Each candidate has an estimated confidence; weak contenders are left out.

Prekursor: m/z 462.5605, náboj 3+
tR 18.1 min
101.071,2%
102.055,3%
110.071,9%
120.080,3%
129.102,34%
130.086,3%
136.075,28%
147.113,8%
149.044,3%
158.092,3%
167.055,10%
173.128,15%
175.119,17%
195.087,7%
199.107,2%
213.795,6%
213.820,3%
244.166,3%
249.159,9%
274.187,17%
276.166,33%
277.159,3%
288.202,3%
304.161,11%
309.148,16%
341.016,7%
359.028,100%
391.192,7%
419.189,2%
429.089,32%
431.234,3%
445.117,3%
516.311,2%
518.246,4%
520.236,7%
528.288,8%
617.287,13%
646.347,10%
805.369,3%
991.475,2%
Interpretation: TVGHSVTSPEDTR 0.99
Formula: C56H92N18O23
Mass error: +1.0 ppm
Observed mass: 1384.660 Da
Marked peaks: 102.055 [imm. E] | 110.071 [imm. H] | 158.092 [y1-NH3] | 173.128 [a2] | 175.119 [y1] | 276.166 [y2] | 309.148 [y5^2] | 391.192 [y3] | 520.236 [y4] | 617.287 [y5] | 805.369 [y7] | 991.475 [y9]

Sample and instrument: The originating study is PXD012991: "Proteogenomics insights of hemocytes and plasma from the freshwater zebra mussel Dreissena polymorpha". Sample from Dreissena polymorpha. Enzyme used for proteolysis: trypsin. The data come from Q Exactive.